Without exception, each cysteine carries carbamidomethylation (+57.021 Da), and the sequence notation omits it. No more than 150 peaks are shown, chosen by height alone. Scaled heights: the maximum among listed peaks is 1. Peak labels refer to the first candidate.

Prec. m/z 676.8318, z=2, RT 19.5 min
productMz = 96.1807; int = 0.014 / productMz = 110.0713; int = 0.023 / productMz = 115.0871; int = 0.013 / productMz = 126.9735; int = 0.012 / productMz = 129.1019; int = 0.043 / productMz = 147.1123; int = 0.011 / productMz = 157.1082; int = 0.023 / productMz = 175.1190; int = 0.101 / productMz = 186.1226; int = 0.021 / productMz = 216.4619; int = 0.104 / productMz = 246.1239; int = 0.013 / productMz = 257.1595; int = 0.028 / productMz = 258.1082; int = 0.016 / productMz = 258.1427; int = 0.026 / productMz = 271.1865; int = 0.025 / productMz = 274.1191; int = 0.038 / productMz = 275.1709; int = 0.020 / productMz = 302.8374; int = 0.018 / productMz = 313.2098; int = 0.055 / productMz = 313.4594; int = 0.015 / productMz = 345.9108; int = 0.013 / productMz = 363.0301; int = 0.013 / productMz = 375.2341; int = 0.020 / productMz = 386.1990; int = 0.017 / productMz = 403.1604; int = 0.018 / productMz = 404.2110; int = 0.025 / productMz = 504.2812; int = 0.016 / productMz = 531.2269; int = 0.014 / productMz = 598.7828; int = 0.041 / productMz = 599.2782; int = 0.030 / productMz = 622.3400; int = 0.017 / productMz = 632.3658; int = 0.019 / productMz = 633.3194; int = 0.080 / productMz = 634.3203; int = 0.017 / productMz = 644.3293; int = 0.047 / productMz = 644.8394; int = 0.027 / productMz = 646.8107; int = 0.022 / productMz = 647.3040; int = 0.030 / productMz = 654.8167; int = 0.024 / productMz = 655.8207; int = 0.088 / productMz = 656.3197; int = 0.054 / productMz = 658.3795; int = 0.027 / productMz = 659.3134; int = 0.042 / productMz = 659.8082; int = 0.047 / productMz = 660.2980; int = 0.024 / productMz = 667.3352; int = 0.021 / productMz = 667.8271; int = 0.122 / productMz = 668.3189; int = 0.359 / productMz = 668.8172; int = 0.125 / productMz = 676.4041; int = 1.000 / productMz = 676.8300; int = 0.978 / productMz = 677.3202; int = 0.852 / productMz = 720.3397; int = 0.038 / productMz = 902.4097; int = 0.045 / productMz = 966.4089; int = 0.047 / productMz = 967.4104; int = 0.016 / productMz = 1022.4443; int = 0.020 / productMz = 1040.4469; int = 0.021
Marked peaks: y1 = 175.1190 | y3 = 375.2341 | y4 = 504.2812 | y5 = 633.3194 | y8 = 1040.4469 | y9²⁺ = 598.7828 | b2 = 313.2098 | b5 = 720.3397 | y1-H2O = 157.1082 | y2-NH3 = 257.1595 | y8-H2O = 1022.4443 | b8-H2O²⁺ = 531.2269 | precursor-H2O²⁺ = 667.8271 | precursor-NH3²⁺ = 668.3189 | precursor²⁺ = 676.8300 | y5 13C = 634.3203 | precursor-NH3²⁺ 13C = 668.8172
Sequences that fit:
  RREYDEETVR (prob. 0.99)
Formula: C55H89N19O21
Calculated monoisotopic mass: 1351.6480 Da
Precursor error: +0.7 ppm
Matched intensity: 41%
Cleavages seen: 6 of 9
Protein: NAD kinase 2, mitochondrial (Nadk2, Q8C5H8)
Position in protein: 129-138
Organism: Mus musculus
Residues the ladder does not order: E3-D5, T8-V9

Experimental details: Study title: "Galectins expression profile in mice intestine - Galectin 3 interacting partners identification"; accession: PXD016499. The biological source of the sample is Mus musculus. Sample conditions: strain: C57BL/6; material: jejunum enterocytes. Proteins were subjected to digestion with trypsin. The fragments were produced by HCD.